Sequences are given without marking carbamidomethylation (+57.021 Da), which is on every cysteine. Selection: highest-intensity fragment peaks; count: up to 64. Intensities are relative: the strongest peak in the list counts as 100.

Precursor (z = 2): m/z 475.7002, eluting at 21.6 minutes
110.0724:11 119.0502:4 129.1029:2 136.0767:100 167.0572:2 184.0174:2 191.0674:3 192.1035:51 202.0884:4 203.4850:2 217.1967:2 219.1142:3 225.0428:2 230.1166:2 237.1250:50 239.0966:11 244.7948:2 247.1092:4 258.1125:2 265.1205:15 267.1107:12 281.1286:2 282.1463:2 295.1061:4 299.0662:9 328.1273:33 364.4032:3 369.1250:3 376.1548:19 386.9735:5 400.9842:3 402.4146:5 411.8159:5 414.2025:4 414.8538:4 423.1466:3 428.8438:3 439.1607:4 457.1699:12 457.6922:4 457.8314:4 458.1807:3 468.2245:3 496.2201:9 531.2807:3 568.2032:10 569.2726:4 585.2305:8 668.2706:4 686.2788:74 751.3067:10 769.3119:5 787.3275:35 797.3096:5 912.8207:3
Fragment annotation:
* 191.0674 = y2 +GD
* 328.1273 = y3 +H
* 457.1699 = y4 +E
* 585.2305 = y5 +Q
* 686.2788 = y6 +T
* 787.3275 = y7 +T
* 265.1205 = b2 +YT
* 439.1607 = y4-18
* 568.2032 = y5-17
* 668.2706 = y6-18
* 769.3119 = y7-18
* 247.1092 = b2-18
* 237.1250 = a2
* 230.1166 = internal TQ
* 258.1125 = internal QE
* 267.1107 = internal EH
* 496.2201 = internal TQEH
* 110.0724 = imm(H)
* 136.0767 = imm(Y)
Shortlist:
1. YTTQEHGD (prob. 0.99)
Calculated monoisotopic mass: 949.3777 Da
Bonds covered: 6 of 7
Source protein: Spermatogenesis-associated protein 13 (SPATA13, Q96N96)
Stretches of unproven order: G7-D8

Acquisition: Biological source: Homo sapiens. Fragmentation was done with HCD.